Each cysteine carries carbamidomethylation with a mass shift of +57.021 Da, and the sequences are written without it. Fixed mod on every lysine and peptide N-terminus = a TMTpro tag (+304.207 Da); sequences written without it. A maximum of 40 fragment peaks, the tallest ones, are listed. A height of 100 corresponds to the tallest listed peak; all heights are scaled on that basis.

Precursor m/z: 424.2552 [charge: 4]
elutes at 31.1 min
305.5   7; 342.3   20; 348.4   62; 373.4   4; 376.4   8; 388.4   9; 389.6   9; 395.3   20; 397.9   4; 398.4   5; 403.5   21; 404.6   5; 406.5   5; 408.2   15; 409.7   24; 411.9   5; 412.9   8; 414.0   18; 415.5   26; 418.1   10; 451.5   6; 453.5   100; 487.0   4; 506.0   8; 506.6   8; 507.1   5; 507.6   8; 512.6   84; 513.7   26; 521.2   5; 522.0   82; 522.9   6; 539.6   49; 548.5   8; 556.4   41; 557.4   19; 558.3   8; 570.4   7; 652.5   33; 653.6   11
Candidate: AYIHSNRPK
Reliability: confident, 99%
Mods: only the fixed ones | Elemental formula: C64[13C]14H126N18[15N]4O19 | Calculated monoisotopic mass: 1692.9921 Da | Intensity explained: 50% | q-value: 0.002 | Protein match: Protein odr-4 homolog (Odr4, Q4PJX1) | Position in protein: 288-296 | Order taken from the database: S5-R7
Explained peaks:
305.5   7 (none); 342.3   20 (none); 348.4   62 (a(1) or y(6)(3+)); 373.4   4 (none); 376.4   8 (b(1)); 388.4   9 (none); 389.6   9 (none); 395.3   20 (b(4)(2+)); 397.9   4 (none); 398.4   5 (none); 403.5   21 (none); 404.6   5 (none); 406.5   5 (none); 408.2   15 (none); 409.7   24 (none); 411.9   5 (none); 412.9   8 (none); 414.0   18 (none); 415.5   26 (b(8)(3+)); 418.1   10 (none); 451.5   6 (y(1)); 453.5   100 (y(5)(2+)); 487.0   4 (none); 506.0   8 (none); 506.6   8 (none); 507.1   5 (none); 507.6   8 (none); 512.6   84 (none); 513.7   26 (none); 521.2   5 (none); 522.0   82 (y(6)(2+)); 522.9   6 (none); 539.6   49 (b(2)); 548.5   8 (y(2)); 556.4   41 (none); 557.4   19 (none); 558.3   8 (none); 570.4   7 (none); 652.5   33 (b(3)); 653.6   11 (b(3) iso1)

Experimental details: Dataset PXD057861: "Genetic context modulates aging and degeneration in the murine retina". Sample organism: Mus musculus. Conditions of this sample: material: retina; mixed conditions: nine mouse strains at 4, 12 and 18 months, both sexes, plus pooled carrier channel. Protease used: trypsin. Tandem mass spectra were obtained on Orbitrap Eclipse by means of CID fragmentation. Fragment m/z values are accurate only to about 0.5.